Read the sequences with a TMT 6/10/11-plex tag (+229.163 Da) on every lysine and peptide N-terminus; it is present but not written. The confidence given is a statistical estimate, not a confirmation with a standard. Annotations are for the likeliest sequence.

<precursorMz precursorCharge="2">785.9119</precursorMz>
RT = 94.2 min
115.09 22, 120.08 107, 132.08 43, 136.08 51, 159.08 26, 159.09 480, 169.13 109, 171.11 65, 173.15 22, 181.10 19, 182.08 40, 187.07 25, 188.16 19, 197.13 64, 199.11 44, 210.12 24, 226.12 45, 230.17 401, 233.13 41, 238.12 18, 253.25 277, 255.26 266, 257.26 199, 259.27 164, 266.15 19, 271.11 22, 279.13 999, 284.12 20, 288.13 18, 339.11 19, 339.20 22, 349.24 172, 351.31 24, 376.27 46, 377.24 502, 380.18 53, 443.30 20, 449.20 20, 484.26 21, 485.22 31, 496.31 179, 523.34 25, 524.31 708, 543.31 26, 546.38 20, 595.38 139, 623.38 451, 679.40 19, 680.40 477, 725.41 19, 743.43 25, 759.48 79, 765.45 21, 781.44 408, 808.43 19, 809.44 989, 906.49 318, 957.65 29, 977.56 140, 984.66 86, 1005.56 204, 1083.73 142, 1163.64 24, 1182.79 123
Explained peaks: [(182.08, "y1 +Y"), (279.13, "y2 +P"), (380.18, "y3 +T"), (377.24, "b1 +F"), (524.31, "b2 +F"), (623.38, "b3 +V"), (680.40, "b4 +G"), (809.44, "b5 +E"), (906.49, "b6 +P"), (1005.56, "b7 +V"), (349.24, "a1"), (496.31, "a2"), (595.38, "a3"), (781.44, "a5"), (977.56, "a7"), (159.08, "internal GE-CO"), (169.13, "internal PV-CO"), (171.11, "internal TP-CO"), (181.10, "internal TP-H2O"), (187.07, "internal GE"), (197.13, "internal PV"), (199.11, "internal TP"), (284.12, "internal GEP"), (288.13, "internal WT"), (484.26, "internal PVWT"), (120.08, "immonium F"), (136.08, "immonium Y"), (159.09, "immonium W"), (230.17, "intact tag")]
Putative IDs:
#1 FFVGEPVWTPY [confident, 99%]
PTMs: only the fixed ones
Precursor error: +1.4 ppm
Backbone bonds with an ion: 10 of 10
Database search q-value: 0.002
Precursor neutral mass: 1569.809 Da
Specificity: one end was not made by the enzyme

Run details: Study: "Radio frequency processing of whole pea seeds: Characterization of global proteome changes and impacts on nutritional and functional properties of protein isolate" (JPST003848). The sample was sourced from Lathyrus oleraceus subsp. oleraceus. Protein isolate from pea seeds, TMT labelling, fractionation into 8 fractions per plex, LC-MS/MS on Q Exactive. Experimental condition: material: seed protein isolate. The peptides result from digestion with trypsin. Measurements were performed with Q Exactive as the instrument.